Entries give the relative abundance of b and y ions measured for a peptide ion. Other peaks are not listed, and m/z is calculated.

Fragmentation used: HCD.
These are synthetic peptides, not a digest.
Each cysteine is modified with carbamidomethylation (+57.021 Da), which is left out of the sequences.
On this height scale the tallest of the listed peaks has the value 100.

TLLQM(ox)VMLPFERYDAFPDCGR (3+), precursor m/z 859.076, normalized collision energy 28
175.12/2.6 y1
215.14/64.5 b2
328.22/11.7 b3
392.17/32.2 y3
456.28/4.7 b4
604.25/9.0 y5
628.78/5.1 y10^2
751.32/3.7 y6
766.83/3.1 y12^2
815.36/100.0 y13^2
822.36/24.2 y7
871.90/40.0 y14^2
937.42/30.9 y15^2
986.96/28.7 y16^2
1060.47/70.8 y17^2
1092.53/22.0 b18^2
1124.50/36.2 y18^2
1181.04/28.6 y19^2

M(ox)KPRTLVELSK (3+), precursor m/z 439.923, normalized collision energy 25
147.11/9.4 y1
234.14/5.9 y2
238.64/0.1 y4^2
265.15/1.2 b4^2
276.14/4.9 b2
288.17/0.7 y5^2
315.67/0.6 b5^2
347.23/4.4 y3
372.22/3.0 b6^2
373.19/0.1 b3
421.75/3.6 b7^2
473.29/1.1 y8^2
476.27/3.7 y4
486.27/10.8 b8^2
521.82/100.0 y9^2
542.81/9.2 b9^2
575.34/4.2 y5
585.86/6.7 y10^2
586.33/4.9 b10^2
688.42/0.6 y6
743.42/0.8 b6
789.47/0.9 y7
842.49/0.6 b7
945.57/0.2 y8
971.53/2.2 b8
1084.62/0.3 b9

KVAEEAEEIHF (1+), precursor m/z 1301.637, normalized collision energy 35
228.17/1.2 b2
299.21/7.3 b3
303.15/71.9 y2
416.23/10.9 y3
428.25/10.8 b4
545.27/10.4 y4
557.29/18.5 b5
628.33/22.5 b6
674.31/10.5 y5
745.35/15.6 y6
757.37/37.6 b7
874.39/7.5 y7
886.42/100.0 b8
999.50/70.4 b9
1003.44/4.4 y8
1074.47/9.9 y9
1136.56/42.7 b10
1173.54/2.4 y10

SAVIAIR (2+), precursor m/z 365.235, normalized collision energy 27
159.08/35.9 b2
175.12/12.5 y1
236.67/2.4 y4^2
258.14/16.5 b3
286.20/3.7 y5^2
288.20/5.4 y2
359.24/61.2 y3
371.23/0.6 b4
472.32/100.0 y4
571.39/74.8 y5
642.43/3.9 y6

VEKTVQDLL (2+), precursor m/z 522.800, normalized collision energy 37
132.10/100.0 y1
229.12/74.3 b2
245.19/29.1 y2
357.21/24.2 b3
400.71/13.2 b7^2
458.26/53.7 b4
557.33/33.6 b5
685.39/26.3 b6
800.41/90.9 b7
816.48/15.3 y7

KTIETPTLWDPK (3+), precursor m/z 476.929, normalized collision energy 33
147.11/11.3 y1
230.15/1.8 b2
244.17/100.0 y2
287.17/0.7 b5^2
343.23/2.8 b3
359.19/4.9 y3
428.73/1.5 y7^2
472.28/10.1 b4
545.27/13.0 y4
573.32/21.0 b5
658.36/12.2 y5
670.38/1.1 b6
759.40/8.2 y6
771.42/5.5 b7
856.46/4.7 y7
884.51/2.6 b8

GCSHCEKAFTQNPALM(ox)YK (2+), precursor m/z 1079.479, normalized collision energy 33
147.11/26.0 y1
218.06/13.5 b2
310.18/60.0 y2
442.15/62.5 b4
457.21/100.0 y3
570.30/42.1 y4
602.18/53.3 b5
641.33/13.2 y5
710.79/54.9 b12^2
731.22/91.4 b6
738.39/81.9 y6
759.32/19.0 b13^2
794.84/65.7 b14^2
851.38/48.5 b15^2
852.43/27.9 y7
859.32/86.4 b7
924.89/12.2 b16^2
927.44/20.8 y15^2
930.36/54.2 b8
1077.42/57.6 b9
1081.53/20.6 y9
1178.47/22.5 b10
1228.60/20.8 y10
1299.64/32.6 y11
1306.53/39.6 b11
1420.57/82.3 b12
1427.74/25.0 y12
1588.66/27.1 b14
1701.75/24.4 b15

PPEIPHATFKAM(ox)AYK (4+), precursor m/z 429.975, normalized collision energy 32
147.11/65.3 y1
195.11/9.0 b2
243.13/8.4 y6^3
300.15/3.8 y5^2
310.18/29.9 y2
324.16/20.2 b3
336.18/60.2 b6^2
364.19/4.7 y6^2
371.70/14.8 b7^2
373.54/2.4 b10^3
381.21/20.7 y3
395.20/6.0 y10^3
397.22/8.5 b11^3
427.55/18.0 y11^3
437.24/78.4 b4
437.73/19.9 y7^2
446.23/3.5 b12^3
465.25/8.3 y12^3
469.91/6.8 b13^3
488.25/27.0 y8^2
495.76/5.3 b9^2
523.77/40.6 y9^2
528.25/18.5 y4
534.29/44.6 b5
540.61/86.0 y14^3
559.80/7.0 b10^2
592.30/44.2 y10^2
595.32/9.2 b11^2
599.29/35.9 y5
640.83/100.0 y11^2
697.37/17.4 y12^2
727.38/20.3 y6
761.89/14.5 y13^2
874.45/15.3 y7
975.50/12.8 y8
1046.53/16.0 y9

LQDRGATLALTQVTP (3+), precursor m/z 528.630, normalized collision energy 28
116.07/100.0 y1
217.12/29.7 y2
242.15/47.4 b2
321.17/10.4 b6^2
463.76/24.9 b9^2
520.30/26.2 b10^2
570.82/15.5 b11^2
614.36/8.7 y12^2
634.85/19.9 b12^2
684.39/17.8 b13^2
734.91/21.4 b14^2
735.90/7.6 y14^2
742.38/16.8 b7
855.47/8.8 b8
926.51/21.8 b9
1039.59/11.6 b10
1140.64/9.2 b11

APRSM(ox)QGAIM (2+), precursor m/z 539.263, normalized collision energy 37
150.06/43.1 y1
169.10/2.8 b2
263.14/24.8 y2
280.14/3.0 b5^2
325.20/2.2 b3
344.17/5.7 b6^2
372.68/29.2 b7^2
408.20/3.1 b8^2
559.27/6.7 b5
687.32/8.3 b6
744.35/38.9 b7
815.38/100.0 b8
928.47/12.5 b9

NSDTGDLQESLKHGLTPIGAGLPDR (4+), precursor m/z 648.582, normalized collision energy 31
175.12/17.9 y1
194.10/8.3 y3^2
202.08/28.2 b2
250.65/1.3 y4^2
290.15/1.6 y2
317.11/9.3 b3
387.20/62.3 y3
418.16/4.8 b4
448.25/32.1 y9^2
498.78/5.7 y10^2
500.28/7.1 y4
557.30/48.0 y5
590.21/4.9 b6
628.34/16.2 y6
630.35/2.2 y18^3
652.36/4.4 y13^2
668.04/1.1 y19^3
685.36/100.0 y7
703.29/1.7 b7
716.41/2.4 y14^2
725.39/6.0 y21^3
759.07/8.0 y22^3
797.42/13.4 y23^3
798.45/14.9 y8
816.47/3.9 y16^2
826.43/6.0 y24^3
848.91/5.2 b16^2
880.99/4.9 y17^2
895.50/26.4 y9
945.02/3.6 y18^2
953.98/2.2 b18^2
982.49/2.8 b19^2
996.55/4.0 y10
1001.56/2.3 y19^2
1046.52/4.9 b21^2
1087.58/2.3 y21^2
1166.65/2.2 y12

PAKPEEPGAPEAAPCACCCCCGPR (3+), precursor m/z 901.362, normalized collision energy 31
169.10/5.2 b2
297.19/10.0 b3
552.27/9.5 b11^2
587.79/10.9 b12^2
623.31/7.3 b13^2
649.25/5.8 y5
652.33/18.1 b6
680.71/5.6 y10^2
729.24/100.0 y11^2
764.76/8.7 y12^2
809.29/8.5 y6
877.44/28.4 b9
969.32/16.9 y7
1129.35/19.7 y8
1200.38/18.3 y9
1245.61/41.2 b13
1360.41/8.5 y10
1457.47/66.1 y11
1599.54/5.1 y13

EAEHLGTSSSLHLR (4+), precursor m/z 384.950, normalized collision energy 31
175.12/40.5 y1
213.13/39.2 y3^2
269.68/16.3 y4^2
288.20/48.7 y2
313.19/24.6 y5^2
356.71/33.0 y6^2
400.22/24.6 y7^2
403.22/10.5 y11^3
425.26/100.0 y3
446.24/2.8 y12^3
450.75/4.8 y8^2
469.92/2.4 y13^3
479.26/9.9 y9^2
535.80/4.5 y10^2
538.35/38.3 y4
625.38/49.0 y5
637.29/3.1 b6
712.41/32.0 y6
799.44/22.3 y7
900.49/1.8 y8
957.51/5.3 y9

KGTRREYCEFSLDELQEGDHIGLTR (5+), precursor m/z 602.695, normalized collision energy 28
175.12/9.9 y1
276.17/3.8 y2
348.71/9.0 y6^2
375.86/5.8 y10^3
389.25/2.3 y3
394.19/1.8 b9^3
406.22/2.3 y7^2
413.55/5.9 y11^3
434.74/22.2 y8^2
443.21/3.7 b10^3
446.27/36.8 y4
472.22/8.6 b11^3
494.91/2.6 y13^3
499.26/43.0 y9^2
509.92/1.6 b12^3
548.26/18.8 b13^3
559.36/12.0 y5
563.29/47.0 y10^2
590.78/13.6 b9^2
591.27/13.3 b14^3
619.83/35.7 y11^2
664.31/15.5 b10^2
684.35/14.1 y12^2
696.42/8.6 y6
707.83/44.8 b11^2
741.86/31.0 y13^2
764.37/27.6 b12^2
798.40/4.2 y14^2
811.44/3.8 y7
821.89/66.7 b13^2
868.46/8.5 y8
886.41/100.0 b14^2
942.95/12.6 b15^2
997.51/6.4 y9